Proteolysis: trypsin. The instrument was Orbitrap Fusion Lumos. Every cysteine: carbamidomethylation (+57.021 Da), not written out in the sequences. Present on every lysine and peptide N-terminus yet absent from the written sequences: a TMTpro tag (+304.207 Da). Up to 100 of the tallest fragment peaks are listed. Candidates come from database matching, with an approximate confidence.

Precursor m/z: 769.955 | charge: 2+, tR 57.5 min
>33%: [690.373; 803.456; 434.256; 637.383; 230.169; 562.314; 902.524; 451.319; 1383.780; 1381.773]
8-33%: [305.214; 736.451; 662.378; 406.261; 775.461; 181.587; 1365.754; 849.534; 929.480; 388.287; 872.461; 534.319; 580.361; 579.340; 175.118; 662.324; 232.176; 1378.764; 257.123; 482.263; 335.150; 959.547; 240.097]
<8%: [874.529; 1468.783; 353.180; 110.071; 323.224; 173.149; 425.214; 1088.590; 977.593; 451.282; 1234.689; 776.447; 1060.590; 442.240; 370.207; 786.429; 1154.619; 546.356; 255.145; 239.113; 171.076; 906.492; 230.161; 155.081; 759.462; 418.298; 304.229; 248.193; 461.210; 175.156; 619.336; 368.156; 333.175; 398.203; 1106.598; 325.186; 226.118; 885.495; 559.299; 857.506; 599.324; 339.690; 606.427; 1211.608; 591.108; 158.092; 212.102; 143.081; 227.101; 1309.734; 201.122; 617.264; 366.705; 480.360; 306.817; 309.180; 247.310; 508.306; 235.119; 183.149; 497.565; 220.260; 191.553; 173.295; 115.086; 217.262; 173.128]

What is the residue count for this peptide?
The peptide has 8 residues.

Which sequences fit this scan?
#1 EQQLVGEK (prob. 99%)

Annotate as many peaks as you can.
b3 = 690.373, b4 = 803.456, b1 = 434.256, y3 = 637.383, b2 = 562.314, b5 = 902.524, y1 = 451.319, intact tag = 305.214, y4 = 736.451, a3 = 662.378, a1 = 406.261, a4 = 775.461, y5 = 849.534, a2 = 534.319, y2 = 580.361, int. QQ = 257.123, b6 = 959.547, a5 = 874.529, b7 = 1088.590, y6 = 977.593, a7 = 1060.590, int. QQL = 370.207, b4-17 = 786.429, b5-17 = 885.495

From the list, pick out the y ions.
y1, y2, y3, y4, y5 and y6.

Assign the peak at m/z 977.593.
The peak at m/z 977.593 is assigned to y6, which represents the last 6 residues (QLVGEK), charge 1+.

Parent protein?
Dystroglycan 1 (Dag1, Q62165), residues 540 to 547; the same sequence is also encoded elsewhere (other genes: 1).

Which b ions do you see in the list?
b1, b2, b3, b4, b5, b6 and b7.